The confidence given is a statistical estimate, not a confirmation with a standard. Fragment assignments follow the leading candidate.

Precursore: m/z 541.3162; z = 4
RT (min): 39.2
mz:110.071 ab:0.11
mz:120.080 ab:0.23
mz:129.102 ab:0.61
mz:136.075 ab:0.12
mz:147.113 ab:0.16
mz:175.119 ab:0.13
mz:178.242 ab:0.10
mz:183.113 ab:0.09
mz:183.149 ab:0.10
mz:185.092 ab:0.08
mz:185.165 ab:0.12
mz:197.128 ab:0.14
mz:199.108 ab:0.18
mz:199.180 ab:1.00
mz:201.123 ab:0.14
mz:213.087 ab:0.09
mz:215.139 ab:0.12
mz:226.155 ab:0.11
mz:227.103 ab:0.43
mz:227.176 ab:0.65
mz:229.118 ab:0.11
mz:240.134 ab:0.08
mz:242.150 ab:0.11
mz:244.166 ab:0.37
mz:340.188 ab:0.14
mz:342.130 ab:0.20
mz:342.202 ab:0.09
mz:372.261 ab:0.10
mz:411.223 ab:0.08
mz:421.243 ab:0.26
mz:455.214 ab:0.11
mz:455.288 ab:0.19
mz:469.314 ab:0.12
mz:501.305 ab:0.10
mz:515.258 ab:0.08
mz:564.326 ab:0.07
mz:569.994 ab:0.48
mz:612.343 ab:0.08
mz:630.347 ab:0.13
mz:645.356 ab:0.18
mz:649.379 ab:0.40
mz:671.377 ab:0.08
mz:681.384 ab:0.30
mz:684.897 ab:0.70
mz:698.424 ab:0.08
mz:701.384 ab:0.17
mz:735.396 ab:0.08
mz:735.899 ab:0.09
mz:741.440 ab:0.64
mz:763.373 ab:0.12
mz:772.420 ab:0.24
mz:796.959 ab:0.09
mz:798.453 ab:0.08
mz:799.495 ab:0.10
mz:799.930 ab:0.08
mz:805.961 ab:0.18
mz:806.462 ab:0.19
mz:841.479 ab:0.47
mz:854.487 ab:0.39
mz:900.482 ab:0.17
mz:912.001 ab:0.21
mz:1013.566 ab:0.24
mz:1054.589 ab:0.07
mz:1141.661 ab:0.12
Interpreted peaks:
147.113 y1 +K
244.166 y2 +P
372.261 y3 +K
501.305 y4 +E
630.347 y5 +E
701.384 y6 +A
772.420 y7 +A
900.482 y8 +Q
1013.566 y9 +L
1141.661 y10 +K
649.379 y12(2+) +GV
684.897 y13(2+) +A
741.440 y14(2+) +L
805.961 y15(2+) +E
854.487 y16(2+) +P
569.994 y16(3+)
912.001 y17(2+) +D
227.176 b2 +IL
455.288 b4 +ID
681.384 b6 +PE
129.102 y1-H2O
226.155 y2-H2O
242.150 y4-H2O(2+)
796.959 y15-H2O(2+)
199.180 a2
185.092 int DP-CO
199.108 int PE-CO
201.123 int ID-CO
213.087 int DP
227.103 int PE
229.118 int ID
340.188 int PEL
342.130 int DPE
342.202 int LID
411.223 int PELA
455.214 int IDPE
469.314 int VKLQ
806.462 y15(2+) 13C
Shortlist: {"ILIDPELAGVKLQAAEEKPK": "99%"}
Error: -0.1 ppm | Backbone bonds with an ion: 17 of 19 | Order not shown by the fragments: G9-V10

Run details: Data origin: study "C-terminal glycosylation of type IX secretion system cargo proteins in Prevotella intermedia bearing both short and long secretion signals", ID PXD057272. This sample is of Prevotella intermedia ATCC 25611 = DSM 20706 origin. The sample: strain: ATCC 25611; medium: brain-heart infusion and tryptic soy broth with hemin, vitamin K and cysteine; time: 24 h growth. The enzyme used for digestion was trypsin. The experiment used Orbitrap Fusion Lumos as its mass spectrometer.